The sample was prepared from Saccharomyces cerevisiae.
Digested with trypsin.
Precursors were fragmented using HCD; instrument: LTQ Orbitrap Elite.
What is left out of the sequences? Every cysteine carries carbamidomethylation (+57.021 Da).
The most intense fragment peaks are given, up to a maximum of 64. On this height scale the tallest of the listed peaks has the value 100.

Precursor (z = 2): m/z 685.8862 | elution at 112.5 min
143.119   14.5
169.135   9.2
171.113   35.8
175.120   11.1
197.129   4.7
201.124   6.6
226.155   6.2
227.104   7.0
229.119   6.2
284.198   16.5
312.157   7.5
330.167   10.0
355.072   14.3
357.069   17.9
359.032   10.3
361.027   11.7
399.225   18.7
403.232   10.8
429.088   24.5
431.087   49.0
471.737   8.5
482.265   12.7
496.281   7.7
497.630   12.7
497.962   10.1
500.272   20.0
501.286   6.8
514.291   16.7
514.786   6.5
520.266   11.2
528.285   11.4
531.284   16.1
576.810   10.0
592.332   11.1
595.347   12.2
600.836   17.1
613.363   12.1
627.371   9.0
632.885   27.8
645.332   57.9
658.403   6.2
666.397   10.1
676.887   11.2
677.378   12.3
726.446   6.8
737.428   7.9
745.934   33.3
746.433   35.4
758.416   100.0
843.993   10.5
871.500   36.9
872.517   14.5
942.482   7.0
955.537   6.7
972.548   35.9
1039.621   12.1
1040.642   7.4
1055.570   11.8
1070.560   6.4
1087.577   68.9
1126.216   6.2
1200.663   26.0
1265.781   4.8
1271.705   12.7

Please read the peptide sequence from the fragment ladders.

The precursor at m/z 685.8862, charge 2+, has a neutral mass of 1369.758 Da.

Reading the y ions from the C-terminus, with water plus a proton (19.018) as the start:
y1 175.120: +156.102 = R
y ion 403.232: +228.112 = a gap consistent with D + L/I, or E + V, or M + P
y ion 531.284: +128.052 = Q
y ion 645.332: +114.048 = N
y ion 758.416: +113.084 = L/I
y ion 871.500: +113.084 = L/I
y ion 972.548: +101.048 = T
y ion 1087.577: +115.029 = D
y ion 1200.663: +113.086 = L/I
y ion 1271.705: +71.042 = A
Beyond the last y ion, up to the whole peptide (MH+): 99.06 = V

b ladder (N-terminus first), start = proton (1.007):
b2 171.113: +170.106 = a gap consistent with A + V, or G + L/I
b3 284.198: +113.085 = L/I
b4 399.225: +115.027 = D
b5 500.272: +101.047 = T
b6 613.363: +113.091 = L/I
b7 726.446: +113.083 = L/I

Result: VALDTLLNQ(228.112 Da)R, incomplete where a mass is shown. L = Leu or Ile.

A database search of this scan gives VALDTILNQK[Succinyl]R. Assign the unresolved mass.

Gap 228.112 -> K[Succinyl] (228.111)
Calculated mass 1369.757 Da; observed 1369.758 Da.

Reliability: 90%
Peak identities:
143.119	a2
171.113	b2
175.120	y1
201.124	internal LD-CO
229.119	internal LD
284.198	b3
312.157	internal LDT-H2O
330.167	internal LDT
399.225	b4
403.232	y2
482.265	b5-H2O
500.272	b5
531.284	y3
595.347	b6-H2O
600.836	y9++
613.363	b6
645.332	y4
676.887	prec-H2O++
677.378	prec-NH3++
726.446	b7
758.416	y5
871.500	y6
972.548	y7
1070.560	y8-NH3
1087.577	y8
1200.663	y9
1271.705	y10